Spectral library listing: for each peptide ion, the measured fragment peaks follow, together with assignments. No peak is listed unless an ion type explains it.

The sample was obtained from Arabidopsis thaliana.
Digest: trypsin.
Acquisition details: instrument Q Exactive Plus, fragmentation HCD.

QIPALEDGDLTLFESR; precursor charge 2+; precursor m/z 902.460
101.071 57 a1
120.081 340 F immonium
141.102 407 int PA-CO
157.133 72 int AL-CO
169.097 898 int PA
175.119 137 y1
183.149 54 int IP-CO
185.129 55 int AL
197.128 481 int LT-H2O
201.124 48 int DL-CO
211.144 64 int IP
214.155 999 a2
215.139 86 int LT
224.139 169 b2-H2O
225.124 39 b2-NH3
229.118 149 int DL
242.149 163 b2
243.135 90 int LE
262.151 298 y2
282.181 321 int IPA
286.140 58 int GDL
322.175 148 b3-NH3
339.202 423 b3
391.194 95 y3
393.212 86 b4-NH3
411.223 162 int PALE
526.251 127 int PALED
538.262 165 y4
651.344 127 y5
752.393 181 y6
781.887 103 y14 2+
865.477 377 y7
980.503 72 y8
1037.525 455 y9
1152.553 395 y10
1263.589 84 y11-H2O
1264.575 53 y11-NH3
1281.594 365 y11
1394.683 206 y12
1465.717 113 y13
1562.771 361 y14
Assignment confidence: firm

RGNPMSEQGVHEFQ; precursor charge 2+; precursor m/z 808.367
102.055 63 E immonium
110.071 999 H immonium
120.081 209 F immonium
129.066 74 y1-H2O
130.050 69 y1-NH3
147.076 144 y1
277.119 57 y2-NH3
294.146 62 y2
328.172 61 b3
348.120 93 int MSE
479.214 114 b9 2+
556.267 53 b5
560.246 138 y4
588.765 65 b11-NH3 2+
597.277 285 b11 2+
643.296 63 b6
653.294 50 b12-NH3 2+
661.797 279 b12 2+
900.401 77 b8
957.423 205 b9
1028.491 407 a10
1039.476 49 b10-NH3
1056.484 498 b10
Assignment confidence: firm

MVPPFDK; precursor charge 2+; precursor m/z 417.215
104.053 352 M immonium
120.081 152 F immonium
129.103 177 y1-H2O
130.087 100 y1-NH3
147.113 166 y1
167.118 24 int PP-CO
195.113 52 int PP
203.122 999 a2
217.134 104 int PF-CO
231.117 76 b2
244.129 26 y2-H2O
245.130 79 int PF
253.635 38 y4 2+
262.140 229 y2
302.161 129 y5 2+
342.181 58 int PPF
360.156 181 int PFD
409.208 114 y3
457.209 190 int PPFD
488.251 42 y4-H2O
506.262 445 y4
585.305 61 y5-H2O
603.315 461 y5
Assignment confidence: firm

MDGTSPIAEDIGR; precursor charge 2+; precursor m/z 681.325
104.053 277 M immonium
112.087 127 R-NH3 immonium
158.092 155 y1-NH3
175.119 764 y1
219.079 111 a2
247.075 286 b2
304.096 104 b3
345.224 504 y3
435.737 101 y8 2+
460.249 100 y4
589.291 143 y5
660.330 431 y6
870.468 999 y8
957.502 292 y9
1115.565 116 y11
Assignment confidence: firm

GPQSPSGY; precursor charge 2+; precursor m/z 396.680
101.071 182 Q immonium
127.087 160 a2
136.076 999 Y immonium
155.081 150 b2
182.081 618 y1
224.103 50 int PSG-H2O
239.102 170 y2
242.113 41 int PSG
265.129 32 b3-H2O
283.140 60 b3
313.151 57 int PQS
326.134 34 y3
352.161 38 b4-H2O
353.145 35 b4-NH3
370.171 67 b4
423.185 44 y4
Assignment confidence: firm

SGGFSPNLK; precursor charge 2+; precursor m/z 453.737
117.066 129 a2
120.081 999 F immonium
129.102 200 y1-H2O
130.086 131 y1-NH3
145.060 180 b2
147.112 151 y1
202.081 82 b3
260.196 66 y2
299.135 38 int SPN
325.186 52 int PNL
357.211 40 y3-NH3
412.220 35 int SPNL
471.292 214 y4
558.323 158 y5
762.410 40 y7
819.432 32 y8
Assignment confidence: firm